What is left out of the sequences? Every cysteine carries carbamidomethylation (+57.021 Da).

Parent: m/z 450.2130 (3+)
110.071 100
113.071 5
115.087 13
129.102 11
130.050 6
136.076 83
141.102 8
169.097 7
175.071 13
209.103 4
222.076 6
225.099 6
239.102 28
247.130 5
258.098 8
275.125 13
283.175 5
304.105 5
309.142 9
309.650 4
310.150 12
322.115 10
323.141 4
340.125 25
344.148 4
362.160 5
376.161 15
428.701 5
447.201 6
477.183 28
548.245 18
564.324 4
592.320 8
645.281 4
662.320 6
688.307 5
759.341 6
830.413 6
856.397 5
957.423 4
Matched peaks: y2 (239.102) | y3 (376.161) | y4 (447.201) | y5 (548.245) | b3 (340.125) | b4 (477.183) | b6^2 (323.141) | b3-H2O (322.115) | a2 (175.071) | int(PA-CO) (141.102) | int(PA) (169.097) | int(AH) (209.103) | int(SH) (225.099) | int(HH-CO) (247.130) | int(HH) (275.125) | int(TAH) (310.150) | int(SHH-H2O) (344.148) | int(SHH) (362.160) | immonium H (110.071) | immonium Y (136.076)
Best hit: DSHHPARTAHYG
Confidence in the match: 90%
PTMs: none
Error: +7.6 ppm
Bond coverage: 7 of 11
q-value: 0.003
Species: Homo sapiens
Stretches of unproven order: D1-H3, P5-A6, Y11-G12

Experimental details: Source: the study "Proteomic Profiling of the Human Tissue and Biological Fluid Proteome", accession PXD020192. The sample was sourced from Homo sapiens. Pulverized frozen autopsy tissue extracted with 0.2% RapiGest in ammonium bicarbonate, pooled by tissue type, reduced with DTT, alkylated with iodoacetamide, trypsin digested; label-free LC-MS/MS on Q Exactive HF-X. Recorded for this sample: material: medulla oblongata; clinical group: normal. The enzyme used for digestion was trypsin. Note that fragmentation was by HCD.